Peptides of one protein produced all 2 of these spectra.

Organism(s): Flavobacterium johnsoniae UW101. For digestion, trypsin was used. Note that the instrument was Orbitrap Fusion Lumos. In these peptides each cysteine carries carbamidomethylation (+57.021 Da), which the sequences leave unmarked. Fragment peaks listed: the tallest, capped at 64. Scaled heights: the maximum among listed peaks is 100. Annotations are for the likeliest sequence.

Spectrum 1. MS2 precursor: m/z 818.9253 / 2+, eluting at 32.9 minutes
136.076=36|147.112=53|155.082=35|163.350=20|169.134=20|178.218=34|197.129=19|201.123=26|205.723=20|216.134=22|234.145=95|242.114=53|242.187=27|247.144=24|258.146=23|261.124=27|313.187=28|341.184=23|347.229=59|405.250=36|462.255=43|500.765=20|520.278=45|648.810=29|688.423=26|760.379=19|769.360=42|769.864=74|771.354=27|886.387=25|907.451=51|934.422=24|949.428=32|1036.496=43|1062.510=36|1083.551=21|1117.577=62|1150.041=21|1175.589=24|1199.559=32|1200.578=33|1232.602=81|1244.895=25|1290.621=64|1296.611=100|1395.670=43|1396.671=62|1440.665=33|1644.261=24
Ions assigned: 147.112 [y1 +K], 234.145 [y2 +S], 347.229 [y3 +I], 462.255 [y4 +D], 688.423 [y6 +LI], 1117.577 [y10], 1232.602 [y11 +N[Deamidated]], 1395.670 [y12 +Y], 242.187 [b2 +KL], 405.250 [b3 +Y], 520.278 [b4 +N[Deamidated]], 949.428 [b8], 1062.510 [b9 +L], 1175.589 [b10 +I], 1290.621 [b11 +D], 216.134 [y2-H2O], 201.123 [internal IS], 136.076 [Y immonium], 1396.671 [y12 M+1]
First choice: KLYN[Deamidated]GDQELIDISK
Match probability: 99%

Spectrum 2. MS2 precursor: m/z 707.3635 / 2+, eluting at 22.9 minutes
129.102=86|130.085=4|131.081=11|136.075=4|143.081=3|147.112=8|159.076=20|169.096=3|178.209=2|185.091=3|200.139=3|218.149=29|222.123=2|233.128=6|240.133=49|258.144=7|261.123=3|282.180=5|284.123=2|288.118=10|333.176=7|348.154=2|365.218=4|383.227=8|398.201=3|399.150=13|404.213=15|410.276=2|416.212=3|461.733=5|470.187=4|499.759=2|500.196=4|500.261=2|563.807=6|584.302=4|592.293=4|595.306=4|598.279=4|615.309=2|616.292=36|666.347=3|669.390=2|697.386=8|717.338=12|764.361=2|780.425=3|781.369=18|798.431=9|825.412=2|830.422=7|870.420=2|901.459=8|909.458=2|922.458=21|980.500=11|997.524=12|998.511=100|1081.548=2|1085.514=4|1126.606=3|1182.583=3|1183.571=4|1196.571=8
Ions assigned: 147.112 [y1 +K], 218.149 [y2 +A], 333.176 [y3 +N[Deamidated]], 404.213 [y4 +A], 616.292 [y6 +PD], 717.338 [y7 +T], 830.422 [y8 +L], 901.459 [y9 +A], 998.511 [y10 +P], 499.759 [y10(2+)], 1126.606 [y11 +K], 563.807 [y11(2+)], 159.076 [b2 +SA], 288.118 [b3 +E], 416.212 [b4 +K], 584.302 [b6 +PA], 697.386 [b7 +L], 798.431 [b8 +T], 1081.548 [b11 +PDA], 1196.571 [b12 +N[Deamidated]], 129.102 [y1-H2O], 130.085 [y1-NH3], 200.139 [y2-H2O], 598.279 [y6-H2O], 980.500 [y10-H2O], 398.201 [b4-H2O], 780.425 [b8-H2O], 131.081 [a2], 669.390 [a7], 169.096 [internal PA], 240.133 [internal EK-H2O], 258.144 [internal EK], 282.180 [internal PAL], 284.123 [internal PDA], 383.227 [internal PALT], 399.150 [internal PDAN[Deamidated]], 410.276 [internal KPAL], 470.187 [internal PDAN[Deamidated]A], 595.306 [internal PALTPD], 500.261 [y10(2+) M+1]
First choice: SAEKPALTPDAN[Deamidated]AK
Match probability: 99%

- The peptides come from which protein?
  Aconitase (Fjoh_1951, A5FII7).

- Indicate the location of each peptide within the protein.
  KLYNGDQELIDISK (339-352), SAEKPALTPDANAK (687-700).

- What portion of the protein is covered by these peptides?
  Coverage by residue: 28 of 923 (3%).